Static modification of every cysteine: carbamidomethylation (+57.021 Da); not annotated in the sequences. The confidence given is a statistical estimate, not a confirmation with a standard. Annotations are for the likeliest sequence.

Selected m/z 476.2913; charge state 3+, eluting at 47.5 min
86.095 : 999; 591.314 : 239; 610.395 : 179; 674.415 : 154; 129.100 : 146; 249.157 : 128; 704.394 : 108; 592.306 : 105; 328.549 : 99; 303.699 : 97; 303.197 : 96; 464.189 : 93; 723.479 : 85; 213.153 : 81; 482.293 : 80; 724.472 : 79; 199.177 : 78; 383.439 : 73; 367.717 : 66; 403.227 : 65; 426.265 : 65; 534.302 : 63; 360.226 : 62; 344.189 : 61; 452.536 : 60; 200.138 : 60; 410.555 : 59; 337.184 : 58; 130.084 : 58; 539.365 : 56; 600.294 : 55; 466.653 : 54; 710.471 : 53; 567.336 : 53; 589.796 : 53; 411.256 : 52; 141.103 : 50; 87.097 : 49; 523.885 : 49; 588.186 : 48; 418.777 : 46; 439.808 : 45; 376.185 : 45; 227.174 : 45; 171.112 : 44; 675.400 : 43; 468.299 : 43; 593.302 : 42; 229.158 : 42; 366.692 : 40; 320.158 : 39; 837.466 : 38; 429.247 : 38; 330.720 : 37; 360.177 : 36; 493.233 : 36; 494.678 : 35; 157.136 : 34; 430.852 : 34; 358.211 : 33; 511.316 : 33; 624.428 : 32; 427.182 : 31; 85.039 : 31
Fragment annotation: 86.095 -> imm. L/I, 87.097 -> imm. L/I M+1, 130.084 -> y(1)-NH3, 157.136 -> a(2), 171.112 -> IG internal, 227.174 -> LI internal, 303.197 -> y(3), 344.189 -> y(8)-NH3(2+), 360.226 -> y(4), 418.777 -> b(8)(2+), 429.247 -> y(5)-H2O, 482.293 -> b(10)-NH3(2+), 511.316 -> b(5), 591.314 -> y(7), 610.395 -> b(6), 704.394 -> y(8), 723.479 -> b(7)
Assignment: AIKPTVLIGSSGVGK, highly likely, 90%
Formula: C64H115N17O19
Calculated monoisotopic mass: 1425.8555 Da
Matched intensity: 44%
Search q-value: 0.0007
Precursor neutral mass: 1425.852 Da
Order taken from the database: A1-T5, G9-S11, V13-K15

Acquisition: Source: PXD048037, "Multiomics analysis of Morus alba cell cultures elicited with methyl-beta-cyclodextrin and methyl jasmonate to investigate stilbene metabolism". Organism of origin: Morus alba. The protein sample was treated with trypsin for digestion. Measured on 6550 iFunnel Q-TOF LC/MS (CID).